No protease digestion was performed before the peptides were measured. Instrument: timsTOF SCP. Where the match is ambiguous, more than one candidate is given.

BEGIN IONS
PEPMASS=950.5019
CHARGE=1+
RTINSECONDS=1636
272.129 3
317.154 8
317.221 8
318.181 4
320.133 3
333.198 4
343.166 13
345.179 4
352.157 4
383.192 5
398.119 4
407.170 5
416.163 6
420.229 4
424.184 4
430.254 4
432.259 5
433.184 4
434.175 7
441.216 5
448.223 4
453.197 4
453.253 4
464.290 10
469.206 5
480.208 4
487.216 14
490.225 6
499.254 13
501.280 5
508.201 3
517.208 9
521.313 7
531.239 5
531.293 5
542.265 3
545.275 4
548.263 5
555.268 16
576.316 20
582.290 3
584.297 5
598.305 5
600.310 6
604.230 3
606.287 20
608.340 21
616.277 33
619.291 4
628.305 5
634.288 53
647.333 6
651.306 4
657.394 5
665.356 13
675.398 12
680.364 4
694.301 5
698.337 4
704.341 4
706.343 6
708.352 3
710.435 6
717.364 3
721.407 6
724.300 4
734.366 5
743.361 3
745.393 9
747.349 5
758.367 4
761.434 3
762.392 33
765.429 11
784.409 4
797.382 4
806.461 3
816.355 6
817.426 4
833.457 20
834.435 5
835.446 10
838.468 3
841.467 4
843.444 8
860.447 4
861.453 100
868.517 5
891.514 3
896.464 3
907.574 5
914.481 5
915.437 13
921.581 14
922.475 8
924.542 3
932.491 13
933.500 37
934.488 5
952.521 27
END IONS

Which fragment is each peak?
317.221 → y3
333.198 → internal GFK
343.166 → b4
420.229 → internal SGFK
432.259 → internal GFKV
464.290 → y4
469.206 → b6-18
487.216 → b6
521.313 → y5
606.287 → a7
608.340 → y6
616.277 → b7-18
634.288 → b7
665.356 → y7
762.392 → b8
833.457 → a9
843.444 → b9-18
861.453 → b9
932.491 → p-18

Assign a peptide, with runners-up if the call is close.
GEVGSGFKVA
Conf.: 99%